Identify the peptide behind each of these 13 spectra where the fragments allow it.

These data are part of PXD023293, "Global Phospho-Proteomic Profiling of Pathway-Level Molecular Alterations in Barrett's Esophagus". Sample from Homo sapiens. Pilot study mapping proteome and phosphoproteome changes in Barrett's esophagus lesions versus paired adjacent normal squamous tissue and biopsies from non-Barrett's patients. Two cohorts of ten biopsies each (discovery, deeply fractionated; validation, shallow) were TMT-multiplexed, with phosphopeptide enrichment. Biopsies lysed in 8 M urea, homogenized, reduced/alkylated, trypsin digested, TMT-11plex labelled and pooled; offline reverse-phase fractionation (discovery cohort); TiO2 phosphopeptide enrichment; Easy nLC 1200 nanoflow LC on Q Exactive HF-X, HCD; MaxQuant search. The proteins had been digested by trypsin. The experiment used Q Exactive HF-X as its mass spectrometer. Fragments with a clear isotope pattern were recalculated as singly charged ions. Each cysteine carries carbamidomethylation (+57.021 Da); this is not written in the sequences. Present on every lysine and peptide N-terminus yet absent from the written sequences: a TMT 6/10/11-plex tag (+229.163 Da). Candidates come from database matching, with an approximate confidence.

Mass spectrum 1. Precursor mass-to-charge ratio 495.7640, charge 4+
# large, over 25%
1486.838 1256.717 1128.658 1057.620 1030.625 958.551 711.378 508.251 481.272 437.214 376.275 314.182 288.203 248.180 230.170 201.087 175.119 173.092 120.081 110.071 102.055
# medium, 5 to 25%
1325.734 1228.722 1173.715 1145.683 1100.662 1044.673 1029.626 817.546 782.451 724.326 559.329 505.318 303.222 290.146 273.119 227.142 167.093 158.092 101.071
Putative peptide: no confident match

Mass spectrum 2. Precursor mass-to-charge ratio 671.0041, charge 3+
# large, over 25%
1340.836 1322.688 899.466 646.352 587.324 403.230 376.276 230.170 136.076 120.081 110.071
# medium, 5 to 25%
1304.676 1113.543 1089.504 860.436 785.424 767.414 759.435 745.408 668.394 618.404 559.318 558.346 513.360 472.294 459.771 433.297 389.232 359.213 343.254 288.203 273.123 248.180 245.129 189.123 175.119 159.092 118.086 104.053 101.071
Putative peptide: ELRMYDERAQEWR (low, 60%)
Assignments: 101.071 (Imm-Q); 104.053 (Imm-M); 136.076 (Imm-Y); 159.092 (Imm-W); 175.119 (y1); 230.170 (tag ion); 359.213 (b1); 472.294 (b2); 759.435 (b4); 1089.504 (y8); 1304.676 (b8-H2O); 1322.688 (b8)

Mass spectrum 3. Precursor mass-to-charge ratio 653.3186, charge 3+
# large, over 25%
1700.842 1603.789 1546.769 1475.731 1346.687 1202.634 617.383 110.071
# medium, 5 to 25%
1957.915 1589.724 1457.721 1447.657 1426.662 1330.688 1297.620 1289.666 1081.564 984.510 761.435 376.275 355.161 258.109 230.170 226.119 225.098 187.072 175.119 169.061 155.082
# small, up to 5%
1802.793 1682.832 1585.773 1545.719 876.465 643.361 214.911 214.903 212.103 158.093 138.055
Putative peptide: unassigned

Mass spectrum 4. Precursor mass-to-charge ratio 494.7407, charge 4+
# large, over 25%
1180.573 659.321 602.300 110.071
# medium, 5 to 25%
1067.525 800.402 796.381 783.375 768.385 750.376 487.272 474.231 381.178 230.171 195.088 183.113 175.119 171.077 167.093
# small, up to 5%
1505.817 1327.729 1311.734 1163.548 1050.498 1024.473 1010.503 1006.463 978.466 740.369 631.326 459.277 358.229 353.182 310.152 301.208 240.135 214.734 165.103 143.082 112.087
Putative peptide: no peptide assigned

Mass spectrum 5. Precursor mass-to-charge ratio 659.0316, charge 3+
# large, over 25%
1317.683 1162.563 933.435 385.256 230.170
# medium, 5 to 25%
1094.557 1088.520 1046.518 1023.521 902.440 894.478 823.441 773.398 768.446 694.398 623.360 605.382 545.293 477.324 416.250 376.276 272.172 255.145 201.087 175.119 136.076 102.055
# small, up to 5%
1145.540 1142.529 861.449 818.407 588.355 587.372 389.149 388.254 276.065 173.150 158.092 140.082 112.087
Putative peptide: no reliable match

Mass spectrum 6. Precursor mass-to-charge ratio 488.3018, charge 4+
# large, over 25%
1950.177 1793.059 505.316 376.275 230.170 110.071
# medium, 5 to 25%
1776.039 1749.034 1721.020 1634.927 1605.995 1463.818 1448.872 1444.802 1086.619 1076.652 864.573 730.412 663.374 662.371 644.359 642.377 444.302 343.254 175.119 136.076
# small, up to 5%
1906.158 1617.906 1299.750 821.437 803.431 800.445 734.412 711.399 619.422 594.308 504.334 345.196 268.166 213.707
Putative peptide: DAKTPDKMK (medium, 70%)
Assignments: 230.170 (tag ion); 345.196 (b1); 376.275 (y1); 864.573 (y3); 1076.652 (y5); 1086.619 (b6); 1605.995 (y8); 1950.177 (parent)

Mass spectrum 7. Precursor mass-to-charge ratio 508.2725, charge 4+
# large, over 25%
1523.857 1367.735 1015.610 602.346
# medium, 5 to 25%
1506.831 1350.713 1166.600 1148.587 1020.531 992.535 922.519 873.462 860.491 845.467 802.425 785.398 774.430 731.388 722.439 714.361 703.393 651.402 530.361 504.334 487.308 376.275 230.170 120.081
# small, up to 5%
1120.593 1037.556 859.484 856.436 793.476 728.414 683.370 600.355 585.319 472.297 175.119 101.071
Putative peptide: no peptide assigned

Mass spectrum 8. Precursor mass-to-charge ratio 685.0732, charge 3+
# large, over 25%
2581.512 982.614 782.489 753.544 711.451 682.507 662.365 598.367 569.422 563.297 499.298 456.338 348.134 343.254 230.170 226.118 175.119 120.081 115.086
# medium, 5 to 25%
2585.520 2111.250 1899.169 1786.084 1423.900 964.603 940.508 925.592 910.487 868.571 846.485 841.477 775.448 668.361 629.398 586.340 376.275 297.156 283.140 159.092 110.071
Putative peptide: no reliable match

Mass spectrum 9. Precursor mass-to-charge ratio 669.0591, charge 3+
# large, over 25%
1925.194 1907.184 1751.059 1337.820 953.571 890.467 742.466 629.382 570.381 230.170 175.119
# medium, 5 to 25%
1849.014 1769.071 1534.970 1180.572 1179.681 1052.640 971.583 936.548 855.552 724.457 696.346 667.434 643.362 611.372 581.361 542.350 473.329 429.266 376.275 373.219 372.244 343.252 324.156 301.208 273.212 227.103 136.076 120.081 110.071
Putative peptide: none found

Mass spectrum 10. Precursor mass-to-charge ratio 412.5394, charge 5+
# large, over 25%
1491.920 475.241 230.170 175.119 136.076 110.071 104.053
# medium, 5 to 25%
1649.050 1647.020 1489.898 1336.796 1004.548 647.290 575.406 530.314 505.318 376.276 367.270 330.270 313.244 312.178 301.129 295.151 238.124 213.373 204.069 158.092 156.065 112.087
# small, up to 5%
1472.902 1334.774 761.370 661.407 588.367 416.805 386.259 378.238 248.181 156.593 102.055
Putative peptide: no peptide assigned

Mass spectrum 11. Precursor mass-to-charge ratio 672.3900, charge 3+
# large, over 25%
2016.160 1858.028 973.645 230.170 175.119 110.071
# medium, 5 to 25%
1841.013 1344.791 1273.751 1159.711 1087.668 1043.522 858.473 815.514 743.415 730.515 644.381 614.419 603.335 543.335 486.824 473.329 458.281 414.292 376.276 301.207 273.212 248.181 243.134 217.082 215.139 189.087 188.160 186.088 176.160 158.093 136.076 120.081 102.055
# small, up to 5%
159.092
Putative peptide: unknown

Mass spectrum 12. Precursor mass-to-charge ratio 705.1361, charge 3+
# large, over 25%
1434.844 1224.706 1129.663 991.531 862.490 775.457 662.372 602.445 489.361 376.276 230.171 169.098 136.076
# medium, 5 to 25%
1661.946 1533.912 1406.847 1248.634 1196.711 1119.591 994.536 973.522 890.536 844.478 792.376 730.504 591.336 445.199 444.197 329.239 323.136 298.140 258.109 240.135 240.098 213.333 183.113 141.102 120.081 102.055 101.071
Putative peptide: VVENVIAKSLLIK (low, 55%)
Assignments: 102.055 (Imm-E); 230.171 (tag ion); 329.239 (b1); 376.276 (y1); 489.361 (y2); 602.445 (y3)

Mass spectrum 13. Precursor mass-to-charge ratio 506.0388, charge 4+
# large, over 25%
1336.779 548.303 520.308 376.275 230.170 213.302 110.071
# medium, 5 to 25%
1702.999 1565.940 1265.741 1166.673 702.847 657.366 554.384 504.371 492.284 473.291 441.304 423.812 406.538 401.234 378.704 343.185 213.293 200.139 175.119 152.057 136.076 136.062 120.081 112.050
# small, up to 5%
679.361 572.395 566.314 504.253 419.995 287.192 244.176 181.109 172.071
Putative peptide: no confident match